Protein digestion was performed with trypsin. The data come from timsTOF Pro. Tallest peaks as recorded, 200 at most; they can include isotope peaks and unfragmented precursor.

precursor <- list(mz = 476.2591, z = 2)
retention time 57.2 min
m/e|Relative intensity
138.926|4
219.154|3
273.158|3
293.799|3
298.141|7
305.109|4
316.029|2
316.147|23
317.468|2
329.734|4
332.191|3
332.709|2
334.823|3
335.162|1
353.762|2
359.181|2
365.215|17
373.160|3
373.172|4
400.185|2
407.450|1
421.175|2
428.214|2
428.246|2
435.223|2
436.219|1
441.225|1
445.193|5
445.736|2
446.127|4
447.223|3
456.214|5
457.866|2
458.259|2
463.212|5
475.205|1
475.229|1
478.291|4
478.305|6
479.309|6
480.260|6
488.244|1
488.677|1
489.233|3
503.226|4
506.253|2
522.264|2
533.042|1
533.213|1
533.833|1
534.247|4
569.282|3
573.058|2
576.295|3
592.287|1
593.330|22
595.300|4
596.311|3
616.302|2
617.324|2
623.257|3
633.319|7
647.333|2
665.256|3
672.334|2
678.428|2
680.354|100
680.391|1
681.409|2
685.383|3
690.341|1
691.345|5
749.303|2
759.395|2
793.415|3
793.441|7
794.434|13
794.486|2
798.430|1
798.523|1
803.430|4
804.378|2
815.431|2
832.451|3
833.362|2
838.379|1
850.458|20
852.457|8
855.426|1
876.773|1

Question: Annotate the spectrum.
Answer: [(365.215, "y3 +FAK"), (478.305, "y4 +L"), (593.330, "y5 +D"), (680.354, "y6 +S"), (793.441, "y7 +I"), (850.458, "y8 +G"), (576.295, "y5-17"), (832.451, "y8-18"), (569.282, "b6-18"), (316.147, "int(ISD)"), (447.223, "int(DLFA)"), (463.212, "int(SDLF)")]

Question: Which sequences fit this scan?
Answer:
  TGISDLFAK (prob. 0.99)

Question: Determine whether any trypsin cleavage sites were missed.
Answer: Zero missed sites.